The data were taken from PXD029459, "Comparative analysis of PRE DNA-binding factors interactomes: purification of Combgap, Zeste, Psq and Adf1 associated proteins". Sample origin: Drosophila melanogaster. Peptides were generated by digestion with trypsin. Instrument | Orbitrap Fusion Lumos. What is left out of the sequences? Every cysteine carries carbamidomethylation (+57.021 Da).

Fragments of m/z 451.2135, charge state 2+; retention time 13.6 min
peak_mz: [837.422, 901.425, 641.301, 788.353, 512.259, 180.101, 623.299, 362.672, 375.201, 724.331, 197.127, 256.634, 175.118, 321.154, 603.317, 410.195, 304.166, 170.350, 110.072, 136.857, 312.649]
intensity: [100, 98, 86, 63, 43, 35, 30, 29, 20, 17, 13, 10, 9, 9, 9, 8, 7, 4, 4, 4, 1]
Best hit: LM[+15.9949]EHAER
Confidence: confident, 99%
PTMs: oxidation on M2
Elemental formula: C36H60N12O13S
Monoisotopic mass: 900.4124 Da
Error: +0.1 ppm
Share of listed intensity explained: 55%
Bonds covered: 5 of 6
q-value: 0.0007
Annotation:
y_1	175.118
y_2	304.166
y_3	375.201
y_4	512.259
y_4^2+	256.634
y_5	641.301
y_5^2+	321.154
y_5-H2O	623.299
b_2-CH4SO	197.127
p	901.425
immonium H	110.072